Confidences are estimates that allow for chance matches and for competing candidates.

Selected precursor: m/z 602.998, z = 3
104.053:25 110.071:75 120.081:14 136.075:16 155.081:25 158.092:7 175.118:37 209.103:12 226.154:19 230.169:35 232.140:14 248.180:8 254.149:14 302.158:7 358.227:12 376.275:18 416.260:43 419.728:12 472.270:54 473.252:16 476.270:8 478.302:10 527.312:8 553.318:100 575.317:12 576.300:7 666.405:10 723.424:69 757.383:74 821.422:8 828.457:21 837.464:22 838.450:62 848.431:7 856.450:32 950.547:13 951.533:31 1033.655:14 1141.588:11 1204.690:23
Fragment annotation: 175.118 (y1 +R) | 232.140 (y2 +G) | 416.260 (y4 +AL) | 553.318 (y5 +H) | 666.405 (y6 +I) | 723.424 (y7 +G) | 838.450 (y8 +N[Deamidated]) | 419.728 (y8(2+)) | 951.533 (y9 +I) | 476.270 (y9(2+)) | 358.227 (b1 +[TMT6plex]-Q) | 472.270 (b2 +N) | 757.383 (b5 +MPG) | 856.450 (b6 +V) | 1141.588 (b9 +IN[Deamidated]G) | 158.092 (y1-NH3) | 821.422 (y8-NH3) | 575.317 (a3) | 828.457 (a6) | 155.081 (internal PG) | 209.103 (internal HA) | 254.149 (internal PGV) | 104.053 (immonium M) | 110.071 (immonium H) | 230.169 (tag ion)
Assignment: [TMT6plex]-QNMPGVIN[Deamidated]GIHALGR [secure]
Elemental formula: C75[13C]4H132N23[15N]O22S | Theoretical neutral mass: 1805.9773 Da | Intensity explained: 80% | Bond coverage: 11 of 14 | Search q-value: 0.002 | From protein: Transgelin (NEMVEDRAFT_v1g161196, A7RPC0) | Position in protein: 115-129 | Protein's organism: Nematostella vectensis | Order not shown by the fragments: M3-G5, A12-L13

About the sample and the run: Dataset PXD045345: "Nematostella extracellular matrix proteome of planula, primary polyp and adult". The sample comes from Nematostella vectensis. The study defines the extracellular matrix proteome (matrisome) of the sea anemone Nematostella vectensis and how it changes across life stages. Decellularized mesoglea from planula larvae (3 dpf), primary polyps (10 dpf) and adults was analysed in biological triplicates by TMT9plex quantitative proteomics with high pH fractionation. The sample: material: decellularized mesoglea (extracellular matrix). Proteins were digested with trypsin. The instrument was Q Exactive.